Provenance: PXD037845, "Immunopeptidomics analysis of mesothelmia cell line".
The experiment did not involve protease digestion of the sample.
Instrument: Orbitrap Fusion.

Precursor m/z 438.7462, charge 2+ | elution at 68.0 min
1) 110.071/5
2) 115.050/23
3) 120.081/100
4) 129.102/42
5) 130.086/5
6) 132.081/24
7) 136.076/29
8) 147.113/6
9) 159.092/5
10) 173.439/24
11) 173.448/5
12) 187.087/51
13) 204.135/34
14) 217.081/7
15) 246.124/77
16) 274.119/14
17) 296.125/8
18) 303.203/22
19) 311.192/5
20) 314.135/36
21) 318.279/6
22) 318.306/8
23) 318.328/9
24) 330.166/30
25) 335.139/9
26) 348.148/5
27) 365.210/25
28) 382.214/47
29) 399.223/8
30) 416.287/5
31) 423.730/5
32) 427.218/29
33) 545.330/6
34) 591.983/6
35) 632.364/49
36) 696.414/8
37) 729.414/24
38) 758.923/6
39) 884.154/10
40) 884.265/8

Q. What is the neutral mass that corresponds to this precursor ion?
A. First m/z − 1.00728, then × 2: 875.478 Da.

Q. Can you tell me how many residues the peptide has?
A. Residue count: 8.

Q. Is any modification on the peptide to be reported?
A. Negative.

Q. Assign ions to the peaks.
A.
y1	147.11
y2	204.14
y3	303.20
y4	416.29
y5	545.33
y6	632.36
y7	729.41
y7++	365.21
y1-H2O	129.10
y1-NH3	130.09
PSE-H2O internal	296.13
PSE internal	314.14
SEI internal	330.17
EIVG internal	399.22
PSEI internal	427.22
imm(F)	120.08

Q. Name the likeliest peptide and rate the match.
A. FPSEIVGK [confident]

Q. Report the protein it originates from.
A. Small ribosomal subunit protein eS7 (RPS7, P62081), residues 135 to 142.

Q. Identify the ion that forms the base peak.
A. mz=120.081; ion=imm(F); description=the immonium ion of phenylalanine

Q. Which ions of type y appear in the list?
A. y1, y2, y3, y4, y5, y6 and y7.